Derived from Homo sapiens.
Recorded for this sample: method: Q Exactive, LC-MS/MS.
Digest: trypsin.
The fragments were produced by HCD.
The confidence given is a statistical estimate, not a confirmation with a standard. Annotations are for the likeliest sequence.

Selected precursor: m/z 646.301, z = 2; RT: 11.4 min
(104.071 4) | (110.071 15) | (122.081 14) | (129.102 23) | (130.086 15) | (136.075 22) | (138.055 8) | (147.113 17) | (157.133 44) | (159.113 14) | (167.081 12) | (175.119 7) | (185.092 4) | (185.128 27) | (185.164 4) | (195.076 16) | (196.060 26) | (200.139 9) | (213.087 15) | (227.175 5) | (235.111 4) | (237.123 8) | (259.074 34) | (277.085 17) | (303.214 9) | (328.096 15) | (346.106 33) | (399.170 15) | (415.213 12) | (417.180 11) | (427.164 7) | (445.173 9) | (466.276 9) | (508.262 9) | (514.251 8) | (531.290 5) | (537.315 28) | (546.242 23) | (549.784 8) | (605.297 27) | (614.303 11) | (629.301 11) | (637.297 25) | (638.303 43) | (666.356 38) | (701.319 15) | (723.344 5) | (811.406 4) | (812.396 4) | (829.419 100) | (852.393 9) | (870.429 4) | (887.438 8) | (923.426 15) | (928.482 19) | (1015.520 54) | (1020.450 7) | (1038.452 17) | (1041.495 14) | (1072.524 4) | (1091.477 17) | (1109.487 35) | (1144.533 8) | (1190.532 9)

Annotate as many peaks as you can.
147.113 (y(1) +K), 303.214 (y(2) +R), 466.276 (y(3) +Y), 537.315 (y(4) +A), 666.356 (y(5) +E), 829.419 (y(6) +Y), 415.213 (y(6)^2+), 928.482 (y(7) +V), 1015.520 (y(8) +S), 508.262 (y(8)^2+), 277.085 (b(2) +EM[Oxidation]), 129.102 (y(1)-H2O), 130.086 (y(1)-NH3), 811.406 (y(6)-H2O), 812.396 (y(6)-NH3), 1144.533 (y(9)-H2O), 213.087 (b(2)-CH4SO), 259.074 (b(2)-H2O), 346.106 (b(3)-H2O), 445.173 (b(4)-H2O), 614.303 (parent-CH4SO^2+), 637.297 (parent-H2O^2+), 136.075 (immonium Y)

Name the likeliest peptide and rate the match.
{"EM[Oxidation]SVYEAYRK": "99%"}

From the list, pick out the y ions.
y1, y2, y3, y4, y5, y6, y7 and y8.

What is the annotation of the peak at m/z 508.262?
It is y(8)^2+ at m/z 508.262: the last 8 residues (SVYEAYRK), charge 2+.

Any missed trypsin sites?
missed=1; after R9.